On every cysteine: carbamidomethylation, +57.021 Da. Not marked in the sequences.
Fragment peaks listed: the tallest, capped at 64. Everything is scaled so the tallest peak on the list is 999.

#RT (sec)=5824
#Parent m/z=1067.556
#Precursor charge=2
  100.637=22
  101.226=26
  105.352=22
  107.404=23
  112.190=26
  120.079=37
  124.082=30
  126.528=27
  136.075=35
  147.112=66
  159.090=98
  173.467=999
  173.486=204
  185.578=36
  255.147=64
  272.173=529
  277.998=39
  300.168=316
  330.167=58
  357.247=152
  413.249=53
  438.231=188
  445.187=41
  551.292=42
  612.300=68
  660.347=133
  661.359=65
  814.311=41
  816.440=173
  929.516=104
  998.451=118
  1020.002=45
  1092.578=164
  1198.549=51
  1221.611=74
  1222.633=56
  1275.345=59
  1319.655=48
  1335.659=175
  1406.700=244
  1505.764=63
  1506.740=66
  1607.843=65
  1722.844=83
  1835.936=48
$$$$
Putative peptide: WIIDTVANEYLGVTSDPIK
Assignment confidence: 99%
Other possibilities: none close
Modified residues: none
Calculated monoisotopic mass: 2133.0994 Da
Backbone bonds with an ion: 12 of 18
Source protein: Fatty acyl-hydrolase medium chain-like isoform X4 (ROHU_025185, A0A498MTB8)
Protein positions: 1575-1593
Species: Labeo rohita
Fragment assignments:
y1 147.112
y3 357.247
y6 660.347
y8 816.440
y9 929.516
y10 1092.578
y11 1221.611
y12 1335.659
y13 1406.700
y14 1505.764
b2 300.168
b3 413.249
a2 272.173
imm(Y) 136.075
imm(W) 159.090

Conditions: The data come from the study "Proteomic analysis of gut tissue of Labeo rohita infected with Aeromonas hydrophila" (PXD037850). Species sampled: Labeo rohita. Recorded for this sample: material: intestine tissue; treatment: vehicle (PBS injection); time: 48 hours post infection. The digest was prepared with trypsin. MS instrument: Orbitrap Fusion | fragmentation: HCD.